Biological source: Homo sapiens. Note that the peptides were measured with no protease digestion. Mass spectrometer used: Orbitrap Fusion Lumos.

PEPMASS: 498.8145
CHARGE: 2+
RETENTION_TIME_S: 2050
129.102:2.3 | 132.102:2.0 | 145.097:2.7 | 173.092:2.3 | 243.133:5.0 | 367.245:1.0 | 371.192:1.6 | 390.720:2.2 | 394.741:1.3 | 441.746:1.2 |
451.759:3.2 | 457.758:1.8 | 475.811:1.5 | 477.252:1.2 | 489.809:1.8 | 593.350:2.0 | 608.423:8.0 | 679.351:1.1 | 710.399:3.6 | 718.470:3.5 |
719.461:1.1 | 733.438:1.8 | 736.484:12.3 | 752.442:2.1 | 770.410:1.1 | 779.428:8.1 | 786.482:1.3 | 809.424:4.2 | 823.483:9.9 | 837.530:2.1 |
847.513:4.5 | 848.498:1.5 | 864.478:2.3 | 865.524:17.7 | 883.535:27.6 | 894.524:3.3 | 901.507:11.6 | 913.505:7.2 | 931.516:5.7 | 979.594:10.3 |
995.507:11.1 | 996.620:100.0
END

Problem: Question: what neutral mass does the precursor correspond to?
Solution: 995.614 Da; that is (m/z − 1.00728) times 2.

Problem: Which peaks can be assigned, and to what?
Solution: 132.102 -> y1 +L, 786.482 -> y6, 883.535 -> y7 +P, 367.245 -> b3 +LPR, 608.423 -> b5 +LK, 736.484 -> b6 +Q, 865.524 -> b7 +E, 243.133 -> y2-H2O, 371.192 -> y3-H2O, 718.470 -> b6-H2O, 719.461 -> b6-NH3, 847.513 -> b7-H2O, 848.498 -> b7-NH3, 837.530 -> a7, 489.809 -> parent-H2O^2, 996.620 -> parent, 752.442 -> int. PRLKQE

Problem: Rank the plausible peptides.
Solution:
#1 LPRLKQEL, probability 99%

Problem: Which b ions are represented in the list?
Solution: b3, b5, b6 and b7.

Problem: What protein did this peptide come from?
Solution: Lysine-specific demethylase 5A (KDM5A, P29375), residues 891 to 898.

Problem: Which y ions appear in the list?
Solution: y1, y6 and y7.